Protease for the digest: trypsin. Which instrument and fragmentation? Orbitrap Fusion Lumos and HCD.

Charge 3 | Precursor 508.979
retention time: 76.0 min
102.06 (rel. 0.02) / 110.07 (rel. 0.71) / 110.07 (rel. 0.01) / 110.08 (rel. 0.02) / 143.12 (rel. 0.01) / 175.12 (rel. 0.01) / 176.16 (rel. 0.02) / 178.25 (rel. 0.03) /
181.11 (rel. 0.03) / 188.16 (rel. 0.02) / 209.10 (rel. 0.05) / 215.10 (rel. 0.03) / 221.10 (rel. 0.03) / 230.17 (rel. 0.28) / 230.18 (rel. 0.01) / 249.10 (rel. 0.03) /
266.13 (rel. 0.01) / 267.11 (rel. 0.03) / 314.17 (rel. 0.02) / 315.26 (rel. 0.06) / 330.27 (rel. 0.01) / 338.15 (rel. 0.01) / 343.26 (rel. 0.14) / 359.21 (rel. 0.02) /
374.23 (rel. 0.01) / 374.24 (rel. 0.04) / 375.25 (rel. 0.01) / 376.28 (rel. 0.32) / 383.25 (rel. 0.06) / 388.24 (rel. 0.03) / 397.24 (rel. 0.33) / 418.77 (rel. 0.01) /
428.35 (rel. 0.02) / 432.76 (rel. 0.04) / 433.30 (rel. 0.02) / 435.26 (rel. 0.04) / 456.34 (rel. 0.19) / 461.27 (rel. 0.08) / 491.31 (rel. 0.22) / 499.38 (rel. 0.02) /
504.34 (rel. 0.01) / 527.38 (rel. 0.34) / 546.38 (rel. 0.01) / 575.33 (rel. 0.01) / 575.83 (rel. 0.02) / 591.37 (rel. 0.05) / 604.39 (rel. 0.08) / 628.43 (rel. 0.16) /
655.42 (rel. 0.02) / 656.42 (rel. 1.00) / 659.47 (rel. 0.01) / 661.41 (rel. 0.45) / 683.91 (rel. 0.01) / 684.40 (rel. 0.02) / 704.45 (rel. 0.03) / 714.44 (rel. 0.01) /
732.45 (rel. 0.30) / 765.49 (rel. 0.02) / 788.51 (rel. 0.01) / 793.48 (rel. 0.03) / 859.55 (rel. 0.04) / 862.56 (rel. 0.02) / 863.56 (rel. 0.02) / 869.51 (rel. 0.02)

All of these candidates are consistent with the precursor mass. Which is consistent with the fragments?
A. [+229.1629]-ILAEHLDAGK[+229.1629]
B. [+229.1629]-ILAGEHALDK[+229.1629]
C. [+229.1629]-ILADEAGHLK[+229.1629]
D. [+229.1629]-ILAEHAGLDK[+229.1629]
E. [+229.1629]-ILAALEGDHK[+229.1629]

D, namely [+229.1629]-ILAEHAGLDK[+229.1629]. b and y ion matches: 13 for A, 8 for B, 5 for C, 16 for D and 5 for E.

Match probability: 0.99
Matched peaks: 102.06: Imm-E; 110.07: Imm-H; 181.11: internal HA-CO; 209.10: internal HA; 230.17: whole tag; 249.10: internal EH-H2O; 266.13: internal HAG; 267.11: internal EH; 314.17: internal LAE; 315.26: a1; 338.15: internal AEH; 343.26: b1; 376.28: y1; 388.24: b5-H2O^2; 397.24: b5^2; 428.35: a2; 432.76: b6^2; 435.26: y6^2; 456.34: b2; 461.27: b7^2; 491.31: y2; 499.38: a3; 527.38: b3; 575.33: b9^2; 575.83: b9^2 13C; 604.39: y3; 628.43: a4; 656.42: b4; 661.41: y4; 714.44: y5-H2O; 732.45: y5; 765.49: a5; 793.48: b5; 869.51: y6